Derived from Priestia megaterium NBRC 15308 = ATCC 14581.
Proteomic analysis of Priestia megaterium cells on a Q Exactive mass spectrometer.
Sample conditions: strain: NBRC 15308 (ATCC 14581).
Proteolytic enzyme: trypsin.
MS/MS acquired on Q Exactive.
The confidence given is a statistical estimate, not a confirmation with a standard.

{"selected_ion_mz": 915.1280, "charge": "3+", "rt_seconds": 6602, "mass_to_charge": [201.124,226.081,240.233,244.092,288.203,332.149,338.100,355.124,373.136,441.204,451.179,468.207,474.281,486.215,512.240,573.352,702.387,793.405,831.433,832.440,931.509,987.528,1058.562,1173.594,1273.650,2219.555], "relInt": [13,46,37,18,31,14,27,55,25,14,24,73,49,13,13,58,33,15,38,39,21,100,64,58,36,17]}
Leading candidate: ENELITEDLAETIVDAGVEEVWIR
Certainty: strong, 90%
Mods: none; Chemical formula: C120H191N29O44; Mass error: +0.8 ppm; Bond coverage: 11 of 23; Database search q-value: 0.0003; Protein's organism: Priestia megaterium
What each peak is: {"226.081": "b2-H2O", "244.092": "b2", "288.203": "y2", "355.124": "b3-H2O", "373.136": "b3", "468.207": "b4-H2O", "474.281": "y3", "486.215": "b4", "573.352": "y4", "702.387": "y5", "831.433": "y6", "832.440": "y6 iso1", "987.528": "y8", "1058.562": "y9", "1173.594": "y10"}